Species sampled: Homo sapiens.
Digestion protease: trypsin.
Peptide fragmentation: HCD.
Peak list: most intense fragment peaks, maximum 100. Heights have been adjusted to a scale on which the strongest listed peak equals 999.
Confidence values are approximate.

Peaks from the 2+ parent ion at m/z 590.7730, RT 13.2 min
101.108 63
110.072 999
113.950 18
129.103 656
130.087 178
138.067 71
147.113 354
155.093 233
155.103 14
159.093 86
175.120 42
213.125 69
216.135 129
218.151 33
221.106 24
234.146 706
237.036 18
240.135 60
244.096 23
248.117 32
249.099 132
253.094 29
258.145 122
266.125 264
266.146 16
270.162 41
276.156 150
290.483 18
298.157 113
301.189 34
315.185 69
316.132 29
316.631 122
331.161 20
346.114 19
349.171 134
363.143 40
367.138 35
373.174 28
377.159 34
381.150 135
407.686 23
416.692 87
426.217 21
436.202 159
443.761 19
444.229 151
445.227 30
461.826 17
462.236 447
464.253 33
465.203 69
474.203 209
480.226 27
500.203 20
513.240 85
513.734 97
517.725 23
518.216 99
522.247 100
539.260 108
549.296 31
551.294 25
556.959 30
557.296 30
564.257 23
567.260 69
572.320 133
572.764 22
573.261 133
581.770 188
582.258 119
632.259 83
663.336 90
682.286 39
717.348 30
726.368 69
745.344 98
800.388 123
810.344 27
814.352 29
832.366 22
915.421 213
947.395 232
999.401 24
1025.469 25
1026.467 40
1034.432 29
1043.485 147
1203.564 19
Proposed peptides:
1. HQDHNLSDSK | 0.99
Calculated mass: 1179.5269 Da
Protein's organism: Homo sapiens
Measured neutral mass: 1179.531 Da
Marked peaks:
147.113 y1
234.146 y2
349.171 y3
436.202 y4
549.296 y5
663.336 y6
800.388 y7
915.421 y8
1043.485 y9
522.247 y9 2+
266.125 b2
381.150 b3
518.216 b4
632.259 b5
316.631 b5 2+
745.344 b6
373.174 b6 2+
832.366 b7
416.692 b7 2+
947.395 b8
474.203 b8 2+
1034.432 b9
517.725 b9 2+
129.103 y1-H2O
130.087 y1-NH3
216.135 y2-H2O
331.161 y3-H2O
266.146 y5-H2O 2+
1025.469 y9-H2O
1026.467 y9-NH3
513.240 y9-H2O 2+
513.734 y9-NH3 2+
248.117 b2-H2O
249.099 b2-NH3
363.143 b3-H2O
500.203 b4-H2O
814.352 b7-H2O
407.686 b7-H2O 2+
465.203 b8-H2O 2+
717.348 a6
581.770 parent-H2O 2+
582.258 parent-NH3 2+
244.096 internal QD
253.094 internal DH
367.138 internal DHN
101.108 Imm-K
110.072 Imm-H